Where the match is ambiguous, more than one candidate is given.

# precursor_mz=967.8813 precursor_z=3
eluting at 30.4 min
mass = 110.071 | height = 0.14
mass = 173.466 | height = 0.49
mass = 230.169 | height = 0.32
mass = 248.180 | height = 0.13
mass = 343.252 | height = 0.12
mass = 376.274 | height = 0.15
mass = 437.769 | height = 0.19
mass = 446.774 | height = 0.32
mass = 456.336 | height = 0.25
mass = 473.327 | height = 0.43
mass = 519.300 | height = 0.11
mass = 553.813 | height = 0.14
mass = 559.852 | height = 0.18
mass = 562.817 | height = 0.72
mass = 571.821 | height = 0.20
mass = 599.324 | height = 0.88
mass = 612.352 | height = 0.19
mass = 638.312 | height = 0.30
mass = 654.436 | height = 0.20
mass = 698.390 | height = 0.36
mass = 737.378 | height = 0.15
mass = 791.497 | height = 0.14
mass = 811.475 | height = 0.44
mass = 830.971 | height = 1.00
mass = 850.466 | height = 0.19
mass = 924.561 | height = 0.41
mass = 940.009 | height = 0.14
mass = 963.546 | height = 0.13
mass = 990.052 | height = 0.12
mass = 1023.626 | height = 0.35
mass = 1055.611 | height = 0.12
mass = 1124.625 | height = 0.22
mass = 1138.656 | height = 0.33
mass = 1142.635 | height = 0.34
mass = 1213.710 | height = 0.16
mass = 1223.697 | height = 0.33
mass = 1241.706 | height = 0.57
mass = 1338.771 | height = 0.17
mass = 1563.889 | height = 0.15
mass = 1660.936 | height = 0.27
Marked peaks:
- H immonium, 110.071
- cleaved tag, 230.169
- b_1, 343.252
- b_6-H2O^2, 437.769
- b_6^2, 446.774
- b_2, 456.336
- b_7-H2O^2, 519.300
- b_8-H2O^2, 562.817
- b_8^2, 571.821
- y_7, 599.324
- b_9-H2O^2, 612.352
- int(PPQSID), 638.312
- b_4, 654.436
- y_8, 698.390
- b_5, 791.497
- y_9, 811.475
- y_17^2, 830.971
- y_10, 924.561
- b_15^2, 940.009
- y_11, 1023.626
- b_7, 1055.611
- y_12, 1138.656
- b_8, 1142.635
- a_9, 1213.710
- b_9-H2O, 1223.697
- b_9, 1241.706
- b_10, 1338.771
- y_17, 1660.936
Matches:
#1 (tmt)-LLPTHTYSVPPQSIDVLLVPGGAAAR: 0.99
PTMs: a TMT 6/10/11-plex tag on the N-terminus; Molecular formula: C130[13C]4H218N33[15N]O37; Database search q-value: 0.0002; Source protein: Putative thij/pfpi family protein (CTHT_0002180, G0RZ96); Precursor neutral mass: 2900.622 Da; Order taken from the database: P3-T4, P11-I14, P20-R26

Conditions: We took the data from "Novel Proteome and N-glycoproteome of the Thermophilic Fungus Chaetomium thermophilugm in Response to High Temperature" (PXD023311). In terms of species, the sample is from Thermochaetoides thermophila. Experimental condition: strain: CGMCC 3.17990; material: mycelium; medium: CCM medium; time: 3 days growth; temperature: 30, 50 and 55 °C mixed in one TMT set; fraction: 10. Peptides were produced with trypsin as the protease. MS2 spectra: HCD, acquired on Q Exactive Plus.